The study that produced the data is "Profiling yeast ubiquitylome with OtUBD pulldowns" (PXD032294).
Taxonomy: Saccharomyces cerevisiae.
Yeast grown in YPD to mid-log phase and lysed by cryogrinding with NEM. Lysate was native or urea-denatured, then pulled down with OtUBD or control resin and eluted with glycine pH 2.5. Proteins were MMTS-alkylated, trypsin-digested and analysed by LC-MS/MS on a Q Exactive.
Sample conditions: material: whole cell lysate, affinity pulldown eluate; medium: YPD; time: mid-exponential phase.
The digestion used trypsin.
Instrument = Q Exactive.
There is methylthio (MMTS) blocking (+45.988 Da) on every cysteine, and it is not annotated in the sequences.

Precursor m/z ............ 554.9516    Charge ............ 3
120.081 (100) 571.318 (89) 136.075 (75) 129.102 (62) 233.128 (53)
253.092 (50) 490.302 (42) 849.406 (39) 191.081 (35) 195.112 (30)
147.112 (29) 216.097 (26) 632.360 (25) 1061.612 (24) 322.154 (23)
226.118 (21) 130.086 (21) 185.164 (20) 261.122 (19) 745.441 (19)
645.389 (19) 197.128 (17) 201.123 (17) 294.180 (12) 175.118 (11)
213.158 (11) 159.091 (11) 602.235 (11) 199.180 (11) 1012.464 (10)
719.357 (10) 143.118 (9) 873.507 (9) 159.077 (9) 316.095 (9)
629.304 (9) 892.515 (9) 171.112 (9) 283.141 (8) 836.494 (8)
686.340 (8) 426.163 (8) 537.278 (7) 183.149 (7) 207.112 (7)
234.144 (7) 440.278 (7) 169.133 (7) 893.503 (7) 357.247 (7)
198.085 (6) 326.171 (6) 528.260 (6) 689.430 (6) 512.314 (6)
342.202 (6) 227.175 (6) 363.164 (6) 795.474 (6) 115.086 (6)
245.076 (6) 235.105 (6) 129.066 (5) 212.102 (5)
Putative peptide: YWHDPGAFAKPVFK
Match confidence: 99%
Close rivals: nothing close
Modifications: none | Calculated monoisotopic mass: 1661.8354 Da | Precursor mass error: -1.5 ppm | Bonds covered: 7 of 13 | Protein: S-adenosylmethionine permease SAM3 (SAM3, Q08986) | Residues: 252-265 | Residues the ladder does not order: Y1-D4, P5-A7, A9-K10
Ions assigned:
ion	m/z
y1+	147.112
y2+	294.180
y3++	197.128
y4+	490.302
y6+	689.430
y7+	836.494
y10+	1061.612
b4+	602.235
y1-H2O+	129.102
y1-NH3+	130.086
b3-H2O++	235.105
a2+	322.154
internal PGA	226.118
immonium F	120.081
immonium Y	136.075
immonium W	159.091